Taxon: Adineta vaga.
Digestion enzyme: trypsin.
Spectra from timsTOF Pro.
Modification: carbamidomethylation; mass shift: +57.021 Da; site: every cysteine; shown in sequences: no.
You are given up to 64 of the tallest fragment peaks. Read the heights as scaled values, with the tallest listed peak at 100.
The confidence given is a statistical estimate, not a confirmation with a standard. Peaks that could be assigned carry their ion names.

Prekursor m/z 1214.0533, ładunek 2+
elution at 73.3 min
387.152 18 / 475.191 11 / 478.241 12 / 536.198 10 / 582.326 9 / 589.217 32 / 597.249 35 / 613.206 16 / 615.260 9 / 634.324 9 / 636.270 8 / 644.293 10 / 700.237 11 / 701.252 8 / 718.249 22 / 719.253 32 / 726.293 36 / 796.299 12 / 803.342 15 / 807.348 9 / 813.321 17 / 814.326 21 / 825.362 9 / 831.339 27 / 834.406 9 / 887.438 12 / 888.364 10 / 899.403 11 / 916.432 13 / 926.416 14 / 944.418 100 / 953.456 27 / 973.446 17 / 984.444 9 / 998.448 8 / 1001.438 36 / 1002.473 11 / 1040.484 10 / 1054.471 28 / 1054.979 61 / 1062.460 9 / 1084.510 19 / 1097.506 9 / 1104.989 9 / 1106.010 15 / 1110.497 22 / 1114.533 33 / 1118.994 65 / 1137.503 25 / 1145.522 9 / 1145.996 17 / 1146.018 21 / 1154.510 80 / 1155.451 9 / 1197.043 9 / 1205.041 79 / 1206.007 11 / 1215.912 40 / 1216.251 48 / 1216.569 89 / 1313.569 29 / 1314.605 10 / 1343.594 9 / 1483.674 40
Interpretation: unknown